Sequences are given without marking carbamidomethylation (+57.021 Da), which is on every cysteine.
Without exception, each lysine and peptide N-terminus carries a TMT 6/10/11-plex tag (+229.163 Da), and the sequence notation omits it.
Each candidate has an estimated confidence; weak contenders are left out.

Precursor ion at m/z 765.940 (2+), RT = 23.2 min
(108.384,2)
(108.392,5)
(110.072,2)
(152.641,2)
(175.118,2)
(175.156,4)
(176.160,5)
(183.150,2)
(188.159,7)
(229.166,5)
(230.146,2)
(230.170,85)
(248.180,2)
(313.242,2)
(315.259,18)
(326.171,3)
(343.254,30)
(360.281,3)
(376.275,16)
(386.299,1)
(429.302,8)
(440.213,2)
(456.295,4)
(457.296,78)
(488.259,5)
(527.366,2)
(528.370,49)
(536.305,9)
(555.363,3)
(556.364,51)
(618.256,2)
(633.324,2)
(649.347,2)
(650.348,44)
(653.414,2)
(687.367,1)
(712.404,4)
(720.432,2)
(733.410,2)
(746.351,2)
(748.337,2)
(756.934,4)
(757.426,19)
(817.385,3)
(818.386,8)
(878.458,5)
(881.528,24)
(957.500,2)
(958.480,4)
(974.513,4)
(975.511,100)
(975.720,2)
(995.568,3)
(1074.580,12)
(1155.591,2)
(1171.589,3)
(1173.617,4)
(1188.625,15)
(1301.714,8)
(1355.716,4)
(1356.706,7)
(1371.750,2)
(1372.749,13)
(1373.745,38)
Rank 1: LNVPLDNCK, probability 0.99
Modifications: only the fixed ones
Formula: C61[13C]8H117N15[15N]2O19S
Matched intensity: 78%
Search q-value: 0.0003
Peak assignments: [(230.170, "whole tag"), (315.259, "a1"), (326.171, "internal-PLD"), (343.254, "b1"), (376.275, "y1"), (429.302, "a2"), (440.213, "internal-PLDN"), (457.296, "b2"), (488.259, "y6^2"), (528.370, "a3"), (536.305, "y2"), (556.364, "b3"), (633.324, "y3-NH3"), (650.348, "y3"), (653.414, "b4"), (756.934, "precursor-H2O^2"), (757.426, "precursor-NH3^2"), (878.458, "y5"), (881.528, "b6"), (957.500, "y6-H2O"), (958.480, "y6-NH3"), (975.511, "y6"), (995.568, "b7"), (1074.580, "y7"), (1155.591, "b8"), (1171.589, "y8-NH3"), (1188.625, "y8")]

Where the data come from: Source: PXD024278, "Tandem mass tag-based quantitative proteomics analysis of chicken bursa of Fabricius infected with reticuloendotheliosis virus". The sample analysed here came from Gallus gallus. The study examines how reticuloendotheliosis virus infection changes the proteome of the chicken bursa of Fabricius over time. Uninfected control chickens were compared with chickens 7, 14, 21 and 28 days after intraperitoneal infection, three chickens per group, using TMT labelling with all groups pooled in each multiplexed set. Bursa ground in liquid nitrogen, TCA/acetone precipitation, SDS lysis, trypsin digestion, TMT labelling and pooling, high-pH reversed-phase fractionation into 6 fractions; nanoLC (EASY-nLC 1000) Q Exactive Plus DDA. The protein sample was treated with trypsin for digestion. Instrument: Q Exactive Plus; fragmentation: HCD.